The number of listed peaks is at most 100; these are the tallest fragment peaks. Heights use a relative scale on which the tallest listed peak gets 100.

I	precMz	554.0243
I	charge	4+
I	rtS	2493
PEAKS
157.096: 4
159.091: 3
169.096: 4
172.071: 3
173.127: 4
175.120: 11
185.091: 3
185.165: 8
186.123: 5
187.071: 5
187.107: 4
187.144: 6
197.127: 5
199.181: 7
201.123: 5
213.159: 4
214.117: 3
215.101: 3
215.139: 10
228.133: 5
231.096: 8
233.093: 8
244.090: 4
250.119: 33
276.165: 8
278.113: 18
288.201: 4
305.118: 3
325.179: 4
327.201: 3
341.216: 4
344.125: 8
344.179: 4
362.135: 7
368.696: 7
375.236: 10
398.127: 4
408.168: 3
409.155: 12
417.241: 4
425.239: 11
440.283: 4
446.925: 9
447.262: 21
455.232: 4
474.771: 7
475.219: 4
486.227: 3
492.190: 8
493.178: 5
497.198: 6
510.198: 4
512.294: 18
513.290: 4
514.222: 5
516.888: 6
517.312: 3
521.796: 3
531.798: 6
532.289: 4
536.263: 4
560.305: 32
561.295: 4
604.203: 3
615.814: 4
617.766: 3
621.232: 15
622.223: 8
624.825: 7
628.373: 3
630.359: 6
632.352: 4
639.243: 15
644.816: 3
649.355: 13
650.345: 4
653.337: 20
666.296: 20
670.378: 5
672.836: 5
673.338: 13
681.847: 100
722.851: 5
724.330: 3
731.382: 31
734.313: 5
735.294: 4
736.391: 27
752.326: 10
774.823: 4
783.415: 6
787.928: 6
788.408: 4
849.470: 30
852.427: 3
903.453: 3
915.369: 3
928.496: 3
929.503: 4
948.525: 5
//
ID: NYMTEIVGGEGNVLSHHVTR
Confidence: near certain, 99%
Mods: none
Molecular formula: C94H149N29O31S
Calculated monoisotopic mass: 2212.0695 Da
Precursor mass error: -0.6 ppm
Share of listed intensity explained: 69%
Backbone bonds with an ion: 18 of 19
From protein: Proline dehydrogenase (PSYICH_LOCUS14308, A0A9P0D8L2)
Taxon: Psylliodes chrysocephalus
Measured neutral mass: 2212.068 Da
Residues whose order the peaks leave open: N1-Y2
Annotation: 157.096 is internal VG, 172.071 is internal GN, 173.127 is internal LS-CO, 175.120 is y1, 185.165 is internal IV-CO, 186.123 is internal NV-CO, 187.071 is internal GE, 201.123 is internal LS, 213.159 is internal IV, 214.117 is internal NV, 231.096 is internal TE, 244.090 is internal GGE, 250.119 is a2, 276.165 is y2, 278.113 is b2, 325.179 is y5²⁺, 327.201 is internal NVL, 344.179 is internal TEI, 368.696 is y6²⁺, 375.236 is y3, 409.155 is b3, 425.239 is y7²⁺, 474.771 is y8²⁺, 475.219 is internal MTEI, 492.190 is b4-H2O, 493.178 is b4-NH3, 510.198 is b4, 512.294 is y4, 531.798 is y9²⁺, 560.305 is y10²⁺, 615.814 is y11-H2O²⁺, 621.232 is b5-H2O, 622.223 is b5-NH3, 624.825 is y11²⁺, 639.243 is b5, 644.816 is y12-NH3²⁺, 649.355 is y5, 653.337 is y12²⁺, 672.836 is y13-H2O²⁺, 673.338 is y13-NH3²⁺, 681.847 is y13²⁺, 724.330 is a6, 731.382 is y14²⁺, 734.313 is b6-H2O, 735.294 is b6-NH3, 736.391 is y6, 752.326 is b6, 787.928 is y15²⁺, 849.470 is y7, 948.525 is y8

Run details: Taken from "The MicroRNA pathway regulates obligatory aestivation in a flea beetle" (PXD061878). Organism: Psylliodes chrysocephalus. Experimental condition: material: whole body, adult females (pool of 4). Protease used: trypsin. The peptide ions were fragmented by HCD; the mass spectrometer was Q Exactive.